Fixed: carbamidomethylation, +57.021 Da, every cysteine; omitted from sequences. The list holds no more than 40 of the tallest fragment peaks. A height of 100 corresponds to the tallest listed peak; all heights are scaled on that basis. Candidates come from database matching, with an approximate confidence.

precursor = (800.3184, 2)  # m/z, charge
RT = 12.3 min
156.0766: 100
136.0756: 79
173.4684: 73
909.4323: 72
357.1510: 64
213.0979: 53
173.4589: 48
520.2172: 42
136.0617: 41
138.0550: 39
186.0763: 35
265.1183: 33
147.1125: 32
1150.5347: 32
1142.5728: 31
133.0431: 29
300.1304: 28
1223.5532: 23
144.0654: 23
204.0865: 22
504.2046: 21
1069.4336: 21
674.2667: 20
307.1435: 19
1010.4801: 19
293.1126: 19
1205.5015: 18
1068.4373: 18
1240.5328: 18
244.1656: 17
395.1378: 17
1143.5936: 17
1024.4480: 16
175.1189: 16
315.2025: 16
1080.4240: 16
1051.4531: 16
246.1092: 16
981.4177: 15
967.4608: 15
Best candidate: YACHSTCSIYGSGH - firm
Formula: C66H94N20O23S2
Monoisotopic mass: 1598.6242 Da
Precursor mass error: -1.2 ppm
Explained intensity: 42%
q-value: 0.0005
Neutral mass: 1598.622 Da
Specificity: one end was not made by the enzyme
Order taken from the database: Y1-C3, T6-I9
Peak assignments:
- 156.0766: y1
- 136.0756: Y immonium
- 357.1510: y4
- 213.0979: y2
- 520.2172: y5
- 133.0431: C(cam) immonium
- 300.1304: y3
- 1069.4336: y10 13C
- 674.2667: y12-H2O^2+
- 1205.5015: y11
- 1068.4373: y10
- 395.1378: b3
- 1080.4240: b9
- 981.4177: y9

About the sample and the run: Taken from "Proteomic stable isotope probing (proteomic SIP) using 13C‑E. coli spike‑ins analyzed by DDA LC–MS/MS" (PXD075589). Sample details: organism: mouse gut microbiome with Escherichia coli spike-in; material: feces peptides spiked with E. coli peptides; treatment: 13C-labeled E. coli peptide spike-in; dose: 2 atom% 13C. Digestion was done with trypsin. MS instrument: Orbitrap Fusion | fragmentation: HCD.